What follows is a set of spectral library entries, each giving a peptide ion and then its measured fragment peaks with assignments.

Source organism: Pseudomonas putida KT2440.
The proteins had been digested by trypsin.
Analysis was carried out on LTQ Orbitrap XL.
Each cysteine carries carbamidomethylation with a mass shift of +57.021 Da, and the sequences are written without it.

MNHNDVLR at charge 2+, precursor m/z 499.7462
-----
> m/z 84.081 | height 7
> m/z 86.097 | height 12 | annotation imm(L/I)
> m/z 104.053 | height 37 | annotation imm(M)
> m/z 110.072 | height 48 | annotation imm(H)
> m/z 129.102 | height 21
> m/z 175.119 | height 34 | annotation y1
> m/z 201.069 | height 3
> m/z 229.064 | height 3 | annotation b2-NH3
> m/z 244.166 | height 9
> m/z 252.108 | height 4 | annotation internal NH
> m/z 377.204 | height 100 | annotation y6²⁺
> m/z 383.152 | height 7 | annotation b3
> m/z 387.272 | height 17 | annotation y3
> m/z 408.192 | height 10
> m/z 417.201 | height 8
> m/z 425.712 | height 21 | annotation y7-NH3²⁺
> m/z 434.228 | height 23 | annotation y7²⁺
> m/z 482.225 | height 14
> m/z 491.232 | height 55 | annotation parent-NH3²⁺
> m/z 502.297 | height 6 | annotation y4
> m/z 616.340 | height 56 | annotation y5
> m/z 753.402 | height 37 | annotation y6
> m/z 754.423 | height 3
-----
Probability: 99%

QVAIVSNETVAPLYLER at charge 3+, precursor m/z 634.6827
-----
> m/z 136.076 | height 20 | annotation imm(Y)
> m/z 175.119 | height 8 | annotation y1
> m/z 183.112 | height 2
> m/z 183.149 | height 9 | annotation internal PL-CO
> m/z 200.139 | height 7 | annotation a2
> m/z 211.144 | height 2 | annotation internal PL
> m/z 228.135 | height 5 | annotation b2
> m/z 237.123 | height 5
> m/z 299.171 | height 8 | annotation b3
> m/z 367.232 | height 8
> m/z 395.229 | height 6 | annotation b4-NH3
> m/z 395.726 | height 25 | annotation y6²⁺
> m/z 412.258 | height 2 | annotation b4
> m/z 462.745 | height 9
> m/z 493.313 | height 2 | annotation b5-H2O
> m/z 511.323 | height 4 | annotation b5
> m/z 580.305 | height 20 | annotation y4
> m/z 599.363 | height 2
> m/z 668.383 | height 2
> m/z 693.389 | height 8 | annotation y5
> m/z 790.445 | height 100 | annotation y6
> m/z 861.478 | height 53 | annotation y7
> m/z 894.430 | height 5
> m/z 924.484 | height 9 | annotation b9-H2O
> m/z 960.550 | height 21 | annotation y8
> m/z 1061.595 | height 6 | annotation y9
-----
Probability: 99%

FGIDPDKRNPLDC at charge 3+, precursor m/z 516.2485
-----
> m/z 120.081 | height 100 | annotation imm(F)
> m/z 129.102 | height 6
> m/z 133.042 | height 3 | annotation imm(C(cam))
> m/z 143.117 | height 4
> m/z 169.133 | height 4
> m/z 177.101 | height 4 | annotation a2
> m/z 179.048 | height 18 | annotation y1
> m/z 185.164 | height 24
> m/z 205.097 | height 9 | annotation b2
> m/z 213.159 | height 4
> m/z 294.075 | height 10 | annotation y2
> m/z 451.730 | height 11 | annotation y7²⁺
> m/z 468.749 | height 17
> m/z 557.768 | height 36 | annotation y9²⁺
> m/z 611.313 | height 10
> m/z 615.281 | height 6 | annotation y10²⁺
> m/z 671.826 | height 3 | annotation y11²⁺
> m/z 700.334 | height 23 | annotation y12²⁺
> m/z 785.341 | height 3
> m/z 819.442 | height 29
> m/z 821.454 | height 1
> m/z 932.533 | height 6
> m/z 936.489 | height 6
-----
Probability: 99%

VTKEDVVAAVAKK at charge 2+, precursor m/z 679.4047
-----
> m/z 129.102 | height 100 | annotation y1-H2O
> m/z 147.113 | height 5 | annotation y1
> m/z 173.128 | height 9 | annotation a2
> m/z 200.139 | height 6 | annotation internal AK
> m/z 201.121 | height 2 | annotation b2
> m/z 210.024 | height 9
> m/z 230.149 | height 11 | annotation internal TK
> m/z 232.110 | height 20
> m/z 275.206 | height 3 | annotation y2
> m/z 346.243 | height 9 | annotation y3
> m/z 458.264 | height 2 | annotation b4
> m/z 573.284 | height 10 | annotation b5
> m/z 579.345 | height 45 | annotation y11²⁺
> m/z 587.388 | height 6 | annotation y6
> m/z 629.868 | height 24 | annotation y12²⁺
> m/z 686.454 | height 12 | annotation y7
> m/z 736.403 | height 3
> m/z 743.438 | height 12
> m/z 785.518 | height 2 | annotation y8
> m/z 900.549 | height 16 | annotation y9
> m/z 1029.593 | height 33 | annotation y10
> m/z 1157.686 | height 5 | annotation y11
-----
Probability: 99%